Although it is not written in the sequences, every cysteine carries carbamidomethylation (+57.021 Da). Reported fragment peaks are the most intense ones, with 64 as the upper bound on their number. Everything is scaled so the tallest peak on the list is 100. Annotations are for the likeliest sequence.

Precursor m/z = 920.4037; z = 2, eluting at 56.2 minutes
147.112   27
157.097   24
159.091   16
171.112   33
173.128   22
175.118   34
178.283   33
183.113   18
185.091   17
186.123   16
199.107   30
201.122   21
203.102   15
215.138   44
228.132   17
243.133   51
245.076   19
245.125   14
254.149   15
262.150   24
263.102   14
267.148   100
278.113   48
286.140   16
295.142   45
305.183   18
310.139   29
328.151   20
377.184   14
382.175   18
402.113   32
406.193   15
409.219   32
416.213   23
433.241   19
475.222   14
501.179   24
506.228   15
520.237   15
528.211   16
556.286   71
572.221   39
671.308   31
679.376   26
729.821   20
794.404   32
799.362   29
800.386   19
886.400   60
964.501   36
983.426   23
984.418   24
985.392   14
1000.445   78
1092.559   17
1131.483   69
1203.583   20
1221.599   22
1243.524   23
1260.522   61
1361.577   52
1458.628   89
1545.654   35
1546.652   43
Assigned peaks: 157.097 (int AP(+15.99)-CO), 175.118 (y1), 185.091 (int AP(+15.99)), 245.125 (y2-NH3), 262.150 (y2), 263.102 (int DF), 267.148 (a2), 286.140 (int AP(+15.99)T), 295.142 (b2), 382.175 (int FFS), 409.219 (y3), 556.286 (y4), 671.308 (y5), 799.362 (y6), 886.400 (y7), 983.426 (y8-NH3), 1000.445 (y8), 1131.483 (y9), 1260.522 (y10), 1361.577 (y11), 1545.654 (y13), 1546.652 (y13 iso1)
Best hit: FFAP(+15.99)TEMNSQDFFSR (firm, 98%)
Mods: oxidation on P4
Molecular formula: C83H114N20O26S
Theoretical neutral mass: 1838.7934 Da
Precursor mass error: -0.3 ppm
Backbone bonds with an ion: 12 of 14
Order taken from the database: A3-P4

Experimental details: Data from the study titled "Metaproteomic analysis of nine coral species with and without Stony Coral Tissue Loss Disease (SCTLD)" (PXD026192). Recorded for this sample: organism: Dichocoenia stokesii; material: coral nubbin (tissue with skeleton). Protease used: trypsin. Data acquired on Orbitrap Fusion Lumos.